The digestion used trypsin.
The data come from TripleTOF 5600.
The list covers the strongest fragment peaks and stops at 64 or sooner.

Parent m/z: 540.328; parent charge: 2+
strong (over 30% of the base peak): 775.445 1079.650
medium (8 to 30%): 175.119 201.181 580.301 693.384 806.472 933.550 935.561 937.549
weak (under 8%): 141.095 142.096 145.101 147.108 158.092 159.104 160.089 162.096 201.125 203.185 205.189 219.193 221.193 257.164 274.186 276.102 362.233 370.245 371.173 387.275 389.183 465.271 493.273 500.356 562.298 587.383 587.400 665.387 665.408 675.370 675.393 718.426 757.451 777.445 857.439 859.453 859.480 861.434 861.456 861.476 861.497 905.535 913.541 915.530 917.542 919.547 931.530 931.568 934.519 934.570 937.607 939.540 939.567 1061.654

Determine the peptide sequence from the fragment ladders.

The neutral mass calculated from the precursor m/z 540.328 and charge 2+ is 1078.641 Da.

The y-ion series, read from the C-terminus, with a start of 19.018 (water plus a proton):
y1 175.119: +156.101 = R
y2 274.186: +99.067 = V
y3 387.275: +113.089 = L/I
y4 500.356: +113.081 = L/I
y5 587.383: +87.027 = S
y6 718.426: +131.043 = M
MH+ exceeds the last y ion by 361.22, corresponding to G with the terminal +304.21

The b series goes from the N-terminus, and its starting value is a proton (1.007):
b1 362.233: +361.226 = G with the terminal +304.21
b2 493.273: +131.040 = M
b3 580.301: +87.028 = S
b4 693.384: +113.083 = L/I
b5 806.472: +113.088 = L/I
b6 905.535: +99.063 = V
Last b ion to whole peptide (MH+, less water): 156.10 = R

The matching peptide is [iTRAQ8plex]-GMSLLVR; 1078.648 Da is its calculated mass. Telling L from I takes more than these masses.

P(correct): 0.99
Assigned peaks: 158.092 is y1-NH3, 175.119 is y1, 257.164 is y2-NH3, 274.186 is y2, 362.233 is b1, 370.245 is y3-NH3, 387.275 is y3, 465.271 is a2, 493.273 is b2, 500.356 is y4, 562.298 is b3-H2O, 580.301 is b3, 587.383 is y5, 675.370 is b4-H2O, 693.384 is b4, 718.426 is y6, 806.472 is b5, 905.535 is b6, 1079.650 is precursor